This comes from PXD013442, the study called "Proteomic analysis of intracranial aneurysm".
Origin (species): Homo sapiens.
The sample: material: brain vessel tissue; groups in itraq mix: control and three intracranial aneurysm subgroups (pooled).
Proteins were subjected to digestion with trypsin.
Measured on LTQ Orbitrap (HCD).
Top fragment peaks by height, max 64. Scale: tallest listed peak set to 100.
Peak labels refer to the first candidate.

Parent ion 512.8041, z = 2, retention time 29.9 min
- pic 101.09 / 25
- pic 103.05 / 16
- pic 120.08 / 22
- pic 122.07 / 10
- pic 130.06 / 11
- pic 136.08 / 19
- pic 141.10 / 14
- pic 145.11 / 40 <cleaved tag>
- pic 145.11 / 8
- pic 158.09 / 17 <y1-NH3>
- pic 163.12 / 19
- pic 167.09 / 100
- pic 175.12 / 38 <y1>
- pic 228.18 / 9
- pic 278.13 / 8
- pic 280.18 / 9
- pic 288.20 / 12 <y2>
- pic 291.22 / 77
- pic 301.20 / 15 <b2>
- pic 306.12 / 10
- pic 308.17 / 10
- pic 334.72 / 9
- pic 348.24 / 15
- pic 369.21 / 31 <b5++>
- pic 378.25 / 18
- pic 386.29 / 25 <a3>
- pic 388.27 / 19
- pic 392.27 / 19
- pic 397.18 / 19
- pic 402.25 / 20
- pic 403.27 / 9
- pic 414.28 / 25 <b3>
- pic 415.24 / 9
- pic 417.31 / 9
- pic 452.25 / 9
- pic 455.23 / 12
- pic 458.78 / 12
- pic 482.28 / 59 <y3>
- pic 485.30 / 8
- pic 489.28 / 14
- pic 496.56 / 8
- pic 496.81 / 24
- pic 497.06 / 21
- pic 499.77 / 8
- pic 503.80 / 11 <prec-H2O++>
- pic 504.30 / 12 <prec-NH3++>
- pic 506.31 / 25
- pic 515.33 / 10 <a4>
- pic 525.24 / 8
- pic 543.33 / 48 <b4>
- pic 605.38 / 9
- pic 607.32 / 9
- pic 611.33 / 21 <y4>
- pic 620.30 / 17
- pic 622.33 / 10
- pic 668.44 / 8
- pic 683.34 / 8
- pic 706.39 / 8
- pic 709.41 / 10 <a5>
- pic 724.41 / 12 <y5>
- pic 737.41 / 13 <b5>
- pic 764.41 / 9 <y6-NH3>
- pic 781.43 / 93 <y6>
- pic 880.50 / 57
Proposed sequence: [iTRAQ4plex]-VGLEH[Carbamidomethyl]LR (probable, 90%)
Formula: C42[13C]3H77N14[15N]O12; Theoretical neutral mass: 1023.5947 Da; Error: -1.0 ppm; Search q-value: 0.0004; Protein's organism: Homo sapiens; Stretches of unproven order: none